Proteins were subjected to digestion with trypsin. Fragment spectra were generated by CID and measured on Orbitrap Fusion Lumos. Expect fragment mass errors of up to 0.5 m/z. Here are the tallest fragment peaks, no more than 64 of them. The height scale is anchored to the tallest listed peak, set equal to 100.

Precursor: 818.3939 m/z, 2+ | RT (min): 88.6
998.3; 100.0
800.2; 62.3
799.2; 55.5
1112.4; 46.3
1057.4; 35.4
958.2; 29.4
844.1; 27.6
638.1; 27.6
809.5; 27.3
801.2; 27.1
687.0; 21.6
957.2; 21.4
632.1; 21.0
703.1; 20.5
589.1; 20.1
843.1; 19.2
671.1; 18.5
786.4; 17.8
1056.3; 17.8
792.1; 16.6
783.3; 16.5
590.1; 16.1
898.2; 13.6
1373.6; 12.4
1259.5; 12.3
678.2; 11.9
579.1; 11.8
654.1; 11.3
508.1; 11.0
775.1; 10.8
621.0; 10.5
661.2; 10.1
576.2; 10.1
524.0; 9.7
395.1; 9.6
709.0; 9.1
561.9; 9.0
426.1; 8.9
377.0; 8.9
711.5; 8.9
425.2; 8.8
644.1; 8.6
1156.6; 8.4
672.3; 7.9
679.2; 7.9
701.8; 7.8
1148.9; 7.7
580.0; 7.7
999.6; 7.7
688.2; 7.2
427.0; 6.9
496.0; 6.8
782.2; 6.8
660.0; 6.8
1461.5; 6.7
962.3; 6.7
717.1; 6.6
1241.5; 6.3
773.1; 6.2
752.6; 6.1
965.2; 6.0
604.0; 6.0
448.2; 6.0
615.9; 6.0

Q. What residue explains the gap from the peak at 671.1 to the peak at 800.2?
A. A residue mass of 129.0, that of glutamate (E), matches the observed gap of 129.1.

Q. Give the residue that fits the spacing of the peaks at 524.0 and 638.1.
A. The interval measures 114.1 and matches asparagine (N), residue mass 114.0.

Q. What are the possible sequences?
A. YVNFNPTEYLGYR (99%)

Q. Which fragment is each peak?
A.
m/z 377.0: b(3)
m/z 395.1: y(3)
m/z 496.0: a(4)
m/z 508.1: y(4)
m/z 524.0: b(4)
m/z 621.0: b(5)-NH3
m/z 638.1: b(5)
m/z 654.1: y(5)-NH3
m/z 671.1: y(5)
m/z 672.3: y(5) iso1
m/z 717.1: b(6)-H2O
m/z 782.2: y(6)-H2O
m/z 783.3: y(6)-NH3
m/z 800.2: y(6)
m/z 801.2: y(6) iso1
m/z 809.5: prec-H2O 2+
m/z 965.2: b(8)
m/z 998.3: y(8)
m/z 1112.4: y(9)
m/z 1259.5: y(10)
m/z 1373.6: y(11)
m/z 1461.5: b(12)

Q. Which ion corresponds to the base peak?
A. m/z 998.3 corresponds to y(8), i.e. the last 8 residues (PTEYLGYR), charge 1+.